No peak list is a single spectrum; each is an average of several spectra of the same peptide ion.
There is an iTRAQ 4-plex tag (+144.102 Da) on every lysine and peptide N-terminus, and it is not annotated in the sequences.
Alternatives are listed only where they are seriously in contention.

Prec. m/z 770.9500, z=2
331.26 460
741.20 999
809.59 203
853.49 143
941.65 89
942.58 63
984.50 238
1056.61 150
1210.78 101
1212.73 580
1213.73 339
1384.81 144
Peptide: ADILDSALLRPGR
Match probability: 90%
Molecular formula: C64[13C]3H117N20[15N]O20; Theoretical neutral mass: 1539.8855 Da; Share of listed intensity explained: 53%; Residues the ladder does not order: A1-D2, D5-L9, P11-R13
What each peak is: 331.26 -> b2, 984.50 -> y9, 1056.61 -> b9, 1210.78 -> y11, 1212.73 -> b10, 1213.73 -> b10 M+1

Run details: Species sampled: Arabidopsis thaliana. Fragmentation: CID. Fragment masses are of low resolution, good to about 0.5 m/z.